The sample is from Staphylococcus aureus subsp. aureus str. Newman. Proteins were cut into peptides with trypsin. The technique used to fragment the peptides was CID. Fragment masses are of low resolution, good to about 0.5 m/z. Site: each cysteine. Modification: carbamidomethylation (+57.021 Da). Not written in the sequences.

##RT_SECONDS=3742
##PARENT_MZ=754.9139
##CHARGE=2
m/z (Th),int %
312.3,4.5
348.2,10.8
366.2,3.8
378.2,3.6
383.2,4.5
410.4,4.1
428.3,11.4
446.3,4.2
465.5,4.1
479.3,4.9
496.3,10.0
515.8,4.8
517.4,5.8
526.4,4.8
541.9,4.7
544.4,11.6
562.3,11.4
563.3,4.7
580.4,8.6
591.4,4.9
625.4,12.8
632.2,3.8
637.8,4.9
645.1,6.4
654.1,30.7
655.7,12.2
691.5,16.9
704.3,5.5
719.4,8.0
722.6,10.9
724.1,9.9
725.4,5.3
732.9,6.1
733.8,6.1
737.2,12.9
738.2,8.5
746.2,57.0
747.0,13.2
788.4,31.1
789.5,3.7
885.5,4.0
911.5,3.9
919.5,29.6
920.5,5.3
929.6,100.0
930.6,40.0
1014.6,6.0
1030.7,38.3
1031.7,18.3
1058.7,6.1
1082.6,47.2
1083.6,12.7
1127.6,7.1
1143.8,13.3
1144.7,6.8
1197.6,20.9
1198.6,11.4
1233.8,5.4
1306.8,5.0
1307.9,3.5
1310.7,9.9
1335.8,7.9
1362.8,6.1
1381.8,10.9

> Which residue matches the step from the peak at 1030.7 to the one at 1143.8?
A gap of 113.1 fits leucine or isoleucine (L/I), residue mass 113.1.

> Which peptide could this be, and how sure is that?
TTYLTPLSDKIEK
Chance of being right: 0.99

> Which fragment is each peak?
929.6 = y8, 746.2 = parent-H2O^2, 930.6 = y8 13C, 1030.7 = y9, 654.1 = y11^2, 1031.7 = y9 13C, 1143.8 = y10, 562.3 = b5-H2O, 348.2 = b3-H2O, 580.4 = b5, 719.4 = y6, 1144.7 = y10 13C, 1362.8 = b12, 517.4 = y4, 1233.8 = b11, 1306.8 = y11, 479.3 = b4, 515.8 = y9^2, 563.3 = b5-H2O 13C, 465.5 = y8^2, 911.5 = y8-H2O, 366.2 = b3, 1307.9 = y11 13C

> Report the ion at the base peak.
At m/z 929.6: y8, corresponding to the last 8 residues (PLSDKIEK), charge 1+.

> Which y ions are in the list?
y4, y6, y8, y9, y10 and y11.